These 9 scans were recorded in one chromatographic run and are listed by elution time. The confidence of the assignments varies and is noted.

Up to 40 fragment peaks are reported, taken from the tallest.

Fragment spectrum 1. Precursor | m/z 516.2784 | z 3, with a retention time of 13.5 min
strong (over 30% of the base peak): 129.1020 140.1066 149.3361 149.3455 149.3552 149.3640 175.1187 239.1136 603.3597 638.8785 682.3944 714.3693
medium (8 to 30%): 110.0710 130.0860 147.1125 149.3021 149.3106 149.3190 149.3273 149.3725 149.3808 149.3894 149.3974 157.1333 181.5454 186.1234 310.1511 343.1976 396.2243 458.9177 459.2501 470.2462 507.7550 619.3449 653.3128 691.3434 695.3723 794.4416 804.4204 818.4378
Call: ATHPNK(prop)KPFTGHR [unlikely, 20%]; or ATHPNKK(prop)PFTGHR [unlikely, 20%]
The peaks do not settle the modification site.
Explained peaks for the first candidate: 714.3693 is y6 | 175.1187 is y1 | 110.0710 is immonium H | 619.3449 is y10²⁺ | 470.2462 is y4 | 459.2501 is y11³⁺ M+1 | 310.1511 is b3 | 458.9177 is y11³⁺

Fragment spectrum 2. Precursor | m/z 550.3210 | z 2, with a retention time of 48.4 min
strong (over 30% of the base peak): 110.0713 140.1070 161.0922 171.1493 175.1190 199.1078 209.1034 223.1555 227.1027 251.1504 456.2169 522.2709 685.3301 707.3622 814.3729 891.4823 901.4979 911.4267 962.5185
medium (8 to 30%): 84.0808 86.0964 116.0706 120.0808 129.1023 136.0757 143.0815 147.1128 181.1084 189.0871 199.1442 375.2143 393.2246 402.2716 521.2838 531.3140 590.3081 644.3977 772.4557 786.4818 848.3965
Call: VVEQLEK(prop)AK [possible, 40%]
Explained peaks: 171.1493 is a2 | 901.4979 is y7 | 199.1442 is b2 | 129.1023 is y1-H2O | 84.0808 is immonium K-NH3 | 644.3977 is y5 | 86.0964 is immonium L/I | 531.3140 is y4 | 402.2716 is y3 | 772.4557 is y6 | 147.1128 is y1

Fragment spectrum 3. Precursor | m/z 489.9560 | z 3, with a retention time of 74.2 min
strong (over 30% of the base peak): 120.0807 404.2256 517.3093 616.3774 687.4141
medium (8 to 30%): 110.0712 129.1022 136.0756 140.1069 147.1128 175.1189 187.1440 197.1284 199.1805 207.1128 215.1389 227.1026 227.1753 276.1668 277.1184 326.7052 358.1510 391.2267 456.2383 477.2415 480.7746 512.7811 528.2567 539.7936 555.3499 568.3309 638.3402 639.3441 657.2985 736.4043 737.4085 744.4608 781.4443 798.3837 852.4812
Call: KK(prop)IEPEAVLQTR [likely, 75%]; or K(prop)KIEPEAVLQTR [unlikely, 15%]
The peaks do not settle the modification site.
From protein: Band 4.1-like protein 1 (EPB41L1, Q9H4G0)
Explained peaks for the first candidate: 517.3093 is y4 | 404.2256 is y3 | 616.3774 is y5 | 687.4141 is y6 | 852.4812 is b7 | 175.1189 is y1 | 555.3499 is b4 | 781.4443 is b6 | 326.7052 is b5²⁺ | 227.1026 is internal-EP | 391.2267 is b6²⁺ | 276.1668 is y2

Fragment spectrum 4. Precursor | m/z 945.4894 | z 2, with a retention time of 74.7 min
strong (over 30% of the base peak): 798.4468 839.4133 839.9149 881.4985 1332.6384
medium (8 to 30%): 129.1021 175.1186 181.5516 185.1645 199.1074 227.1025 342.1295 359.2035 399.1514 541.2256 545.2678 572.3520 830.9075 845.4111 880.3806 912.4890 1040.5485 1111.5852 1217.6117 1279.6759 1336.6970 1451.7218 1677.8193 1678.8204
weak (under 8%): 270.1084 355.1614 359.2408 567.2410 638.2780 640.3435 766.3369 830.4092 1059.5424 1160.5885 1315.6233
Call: VIPEDGPAAQNPENVK(prop)R [probable, 90%]
Modifications: propionylation on K16
Mass error: -0.0 ppm
From protein: 2-oxoglutarate dehydrogenase complex component E1 (OGDH, Q02218)
Explained peaks: 839.9149 is y15²⁺ M+1 | 839.4133 is y15²⁺ | 798.4468 is y6 | 1040.5485 is y8 | 912.4890 is y7 | 1336.6970 is y12 | 342.1295 is internal-PED | 1111.5852 is y9 | 1279.6759 is y11 | 175.1186 is y1 | 1451.7218 is y13 | 1678.8204 is y15 M+1 | 185.1645 is a2 | 830.9075 is y15-NH3²⁺ | 227.1025 is internal-PE | 1677.8193 is y15 | 399.1514 is internal-PEDG | 199.1074 is internal-PE-CO | 572.3520 is y4 | 359.2408 is y2 | 830.4092 is y15-H2O²⁺ | 270.1084 is internal-DGP | 640.3435 is y11²⁺ | 567.2410 is internal-PEDGPA

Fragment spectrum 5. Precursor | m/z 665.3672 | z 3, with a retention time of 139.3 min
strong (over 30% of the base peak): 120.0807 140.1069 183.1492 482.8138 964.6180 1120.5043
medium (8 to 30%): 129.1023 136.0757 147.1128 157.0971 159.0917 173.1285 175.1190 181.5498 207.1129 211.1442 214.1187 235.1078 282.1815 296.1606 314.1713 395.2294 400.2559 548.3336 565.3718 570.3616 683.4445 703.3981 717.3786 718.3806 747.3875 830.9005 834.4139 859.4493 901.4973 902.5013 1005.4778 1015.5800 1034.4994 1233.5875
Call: SPPIPLAK(prop)VDATAETDLAK at M+1 [possible, 40%]
Explained peaks: 147.1128 is y1 | 129.1023 is y1-H2O | 1034.4994 is y10 | 395.2294 is b4 | 747.3875 is y7 | 157.0971 is a2

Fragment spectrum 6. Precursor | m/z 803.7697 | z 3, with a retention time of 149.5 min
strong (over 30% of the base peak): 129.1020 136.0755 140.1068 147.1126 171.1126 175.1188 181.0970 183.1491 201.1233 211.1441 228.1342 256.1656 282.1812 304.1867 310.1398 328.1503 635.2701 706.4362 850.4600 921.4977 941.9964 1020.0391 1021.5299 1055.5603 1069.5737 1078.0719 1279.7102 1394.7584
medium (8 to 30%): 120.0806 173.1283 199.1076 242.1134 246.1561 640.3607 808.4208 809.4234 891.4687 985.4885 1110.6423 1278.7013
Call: ISVAGVTSSNVGYLAHAIH(cam)QVTK [unlikely, 20%]; or ISVAGVTSSNVGYLAH(cam)AIHQVTK [unlikely, 15%]
The peaks do not settle the modification site.
Explained peaks for the first candidate: 282.1812 is b3-H2O | 941.9964 is y17²⁺ | 201.1233 is b2 | 1055.5603 is y20²⁺ | 136.0755 is immonium Y | 129.1020 is y1-H2O | 1394.7584 is y12 | 228.1342 is internal-VAG | 1020.0391 is y19²⁺ | 147.1126 is y1 | 891.4687 is y16²⁺ | 173.1283 is a2

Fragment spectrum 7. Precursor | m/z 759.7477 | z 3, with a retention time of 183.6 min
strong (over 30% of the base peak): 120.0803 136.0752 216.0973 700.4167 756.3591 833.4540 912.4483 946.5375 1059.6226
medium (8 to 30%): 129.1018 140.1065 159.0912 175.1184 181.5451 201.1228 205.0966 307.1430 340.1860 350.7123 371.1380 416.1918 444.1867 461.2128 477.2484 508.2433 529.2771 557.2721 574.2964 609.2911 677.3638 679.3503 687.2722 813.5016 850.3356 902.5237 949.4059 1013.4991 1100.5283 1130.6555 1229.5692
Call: SQYPEIIFLGTGSAIPMK(prop)IR [unlikely, 35%]
Explained peaks: 700.4167 is y5 | 136.0752 is immonium Y | 216.0973 is b2 | 120.0803 is immonium F | 350.7123 is y5²⁺ | 175.1184 is y1 | 813.5016 is y6 | 340.1860 is internal-PEI

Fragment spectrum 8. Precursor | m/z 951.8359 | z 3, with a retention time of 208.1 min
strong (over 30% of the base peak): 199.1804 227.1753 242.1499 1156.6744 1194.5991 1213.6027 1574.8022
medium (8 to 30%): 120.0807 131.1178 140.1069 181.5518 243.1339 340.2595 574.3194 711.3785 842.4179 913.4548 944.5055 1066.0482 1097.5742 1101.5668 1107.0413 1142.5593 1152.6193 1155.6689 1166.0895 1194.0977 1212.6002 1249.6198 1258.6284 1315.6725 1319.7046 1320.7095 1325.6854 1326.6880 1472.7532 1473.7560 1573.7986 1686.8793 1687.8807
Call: ELFVQSEIFPLETPAFAIK(cam)EQGFR [unlikely, 30%]
Explained peaks: 1320.7095 is y11 | 711.3785 is y12²⁺ | 120.0807 is immonium F | 1152.6193 is y9 | 243.1339 is b2

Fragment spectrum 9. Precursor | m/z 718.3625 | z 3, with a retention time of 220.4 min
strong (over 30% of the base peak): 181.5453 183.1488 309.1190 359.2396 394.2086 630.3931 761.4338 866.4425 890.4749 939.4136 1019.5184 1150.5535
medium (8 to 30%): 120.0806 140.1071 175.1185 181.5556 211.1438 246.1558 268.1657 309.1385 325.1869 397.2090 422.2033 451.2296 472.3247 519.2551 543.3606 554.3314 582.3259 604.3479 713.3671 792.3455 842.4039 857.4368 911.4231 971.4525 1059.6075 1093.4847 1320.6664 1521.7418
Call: GN(-nh3)GPLPLGGSGLMEEMSALLAR [likely, 70%]
Explained peaks: 309.1190 is b4 | 394.2086 is a5 | 630.3931 is y6 | 1019.5184 is y9 | 890.4749 is y8 | 866.4425 is y17²⁺ | 761.4338 is y7 | 183.1488 is internal-PL-CO | 359.2396 is y3 | 1150.5535 is y10 | 543.3606 is y5 | 422.2033 is b5 | 472.3247 is y4 | 1521.7418 is y15 | 246.1558 is y2 | 325.1869 is internal-PLGG | 211.1438 is internal-PL | 519.2551 is b6 | 175.1185 is y1 | 857.4368 is y17-H2O²⁺ | 1320.6664 is y12 | 268.1657 is internal-GPL

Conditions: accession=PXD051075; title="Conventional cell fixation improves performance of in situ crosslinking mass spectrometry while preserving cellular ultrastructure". Species listed for the study: Escherichia coli and Homo sapiens. Sample details: strain: A549; material: cells; treatment: no fixation; dose: 1 mM labeling reagent; time: 30 min labeling; medium: Ham's F-12K with 10% FBS. Cleavage enzyme: trypsin. Fragmentation: HCD; instrument: Orbitrap Eclipse.